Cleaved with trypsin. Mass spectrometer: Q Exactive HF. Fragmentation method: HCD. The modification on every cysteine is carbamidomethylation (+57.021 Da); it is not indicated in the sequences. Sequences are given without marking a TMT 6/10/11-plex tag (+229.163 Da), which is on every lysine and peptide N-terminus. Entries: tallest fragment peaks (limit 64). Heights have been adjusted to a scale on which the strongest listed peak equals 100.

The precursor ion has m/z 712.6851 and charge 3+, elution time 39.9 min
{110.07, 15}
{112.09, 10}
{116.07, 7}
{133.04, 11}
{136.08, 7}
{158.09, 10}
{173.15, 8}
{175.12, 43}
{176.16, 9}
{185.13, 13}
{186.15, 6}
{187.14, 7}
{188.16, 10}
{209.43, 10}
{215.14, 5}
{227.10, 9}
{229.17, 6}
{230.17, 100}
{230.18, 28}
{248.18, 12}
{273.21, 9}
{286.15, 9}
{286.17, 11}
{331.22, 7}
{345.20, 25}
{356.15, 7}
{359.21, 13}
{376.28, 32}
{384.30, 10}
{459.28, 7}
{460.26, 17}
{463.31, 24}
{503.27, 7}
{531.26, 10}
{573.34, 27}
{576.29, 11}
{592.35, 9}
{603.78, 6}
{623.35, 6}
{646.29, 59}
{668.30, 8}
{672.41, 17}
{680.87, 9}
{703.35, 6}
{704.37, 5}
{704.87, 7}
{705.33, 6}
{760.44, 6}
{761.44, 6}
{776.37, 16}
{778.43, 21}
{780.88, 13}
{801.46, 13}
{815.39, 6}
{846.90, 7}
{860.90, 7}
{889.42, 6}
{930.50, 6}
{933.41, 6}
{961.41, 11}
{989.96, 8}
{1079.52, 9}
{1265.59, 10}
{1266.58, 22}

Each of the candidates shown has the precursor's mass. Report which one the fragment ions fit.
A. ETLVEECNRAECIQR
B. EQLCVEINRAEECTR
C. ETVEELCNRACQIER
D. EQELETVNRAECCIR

Best fit: A
Matched b and y fragment ions: 15 for A, 3 for B, 8 for C and 3 for D.

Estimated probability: 99%
Ions assigned:
112.09,imm. R-17
133.04,imm. C(cam)
158.09,y1-17
175.12,y1
230.17,tag ion
286.15,y2-17
331.22,a1
359.21,b1
460.26,b2
573.34,b3
576.29,y4
603.78,y9^2+
668.30,y10^2+
672.41,b4
705.33,y5
776.37,y6
780.88,b11^2+
801.46,b5
860.90,b12^2+
889.42,y14^2+
930.50,b6
Probably co-isolated: DGEDWESK/2 at m/z 712.36, with y1 376.28, y2 463.31, b3 531.26, y3 592.35, b4 646.29, y4 778.43, b6 961.41, y7 1079.52